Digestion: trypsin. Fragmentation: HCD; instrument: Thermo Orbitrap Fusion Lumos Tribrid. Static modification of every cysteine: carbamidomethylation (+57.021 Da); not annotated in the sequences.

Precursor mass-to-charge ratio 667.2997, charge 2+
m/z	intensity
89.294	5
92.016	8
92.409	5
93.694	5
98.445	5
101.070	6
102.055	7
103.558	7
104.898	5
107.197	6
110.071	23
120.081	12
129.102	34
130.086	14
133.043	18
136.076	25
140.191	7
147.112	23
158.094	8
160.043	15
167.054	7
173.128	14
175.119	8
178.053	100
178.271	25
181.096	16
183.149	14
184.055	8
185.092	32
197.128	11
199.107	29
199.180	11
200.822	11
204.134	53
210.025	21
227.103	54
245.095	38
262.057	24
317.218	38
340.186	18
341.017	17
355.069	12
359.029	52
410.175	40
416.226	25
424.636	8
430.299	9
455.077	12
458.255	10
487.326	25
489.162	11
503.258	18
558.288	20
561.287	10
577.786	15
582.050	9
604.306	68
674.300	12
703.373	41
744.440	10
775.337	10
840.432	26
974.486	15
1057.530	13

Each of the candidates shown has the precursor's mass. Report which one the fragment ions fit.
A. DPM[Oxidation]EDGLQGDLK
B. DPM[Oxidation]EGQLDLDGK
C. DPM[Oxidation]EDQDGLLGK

C, DPM[Oxidation]EDQDGLLGK. Compare the matched b and y ions: 3 for A, 4 for B and 7 for C.

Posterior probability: 99%
Peak assignments: 101.070 is immonium Q, 102.055 is immonium E, 129.102 is y(1)-H2O+, 130.086 is y(1)-NH3+, 147.112 is y(1)+, 185.092 is a(2)+, 204.134 is y(2)+, 317.218 is y(3)+, 430.299 is y(4)+, 487.326 is y(5)+, 489.162 is b(4)+, 974.486 is y(9)+